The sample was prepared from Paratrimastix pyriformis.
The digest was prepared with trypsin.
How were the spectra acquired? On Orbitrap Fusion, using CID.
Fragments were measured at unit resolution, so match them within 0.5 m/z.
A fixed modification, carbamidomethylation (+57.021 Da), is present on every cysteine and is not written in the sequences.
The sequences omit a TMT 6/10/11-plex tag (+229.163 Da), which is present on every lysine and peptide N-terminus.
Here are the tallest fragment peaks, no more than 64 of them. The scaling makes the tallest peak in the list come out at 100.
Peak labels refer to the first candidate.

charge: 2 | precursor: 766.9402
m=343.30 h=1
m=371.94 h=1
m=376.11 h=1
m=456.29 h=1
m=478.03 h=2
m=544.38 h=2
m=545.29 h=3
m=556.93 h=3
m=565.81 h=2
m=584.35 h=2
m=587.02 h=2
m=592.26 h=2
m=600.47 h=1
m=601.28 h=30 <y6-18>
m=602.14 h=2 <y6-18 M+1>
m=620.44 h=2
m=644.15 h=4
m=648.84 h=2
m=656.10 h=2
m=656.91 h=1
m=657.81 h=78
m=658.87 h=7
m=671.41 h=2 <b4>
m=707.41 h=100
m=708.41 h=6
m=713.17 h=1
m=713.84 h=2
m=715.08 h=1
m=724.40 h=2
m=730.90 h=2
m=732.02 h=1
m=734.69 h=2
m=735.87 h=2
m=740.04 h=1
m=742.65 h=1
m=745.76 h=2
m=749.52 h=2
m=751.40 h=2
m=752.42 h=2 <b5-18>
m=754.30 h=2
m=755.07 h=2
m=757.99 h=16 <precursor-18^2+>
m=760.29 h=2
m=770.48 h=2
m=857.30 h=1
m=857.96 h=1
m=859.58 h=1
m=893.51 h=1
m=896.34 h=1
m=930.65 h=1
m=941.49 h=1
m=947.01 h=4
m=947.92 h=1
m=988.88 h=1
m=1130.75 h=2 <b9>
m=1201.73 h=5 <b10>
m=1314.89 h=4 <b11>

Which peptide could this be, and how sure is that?
ILQSVSGSEAIVT
Confidence: near certain, 99%
Runners-up: -

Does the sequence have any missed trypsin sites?
There are none.

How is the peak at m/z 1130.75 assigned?
The peak at m/z 1130.75 is b9: the first 9 residues (ILQSVSGSE), charge 1+.

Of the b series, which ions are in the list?
b4, b9, b10 and b11.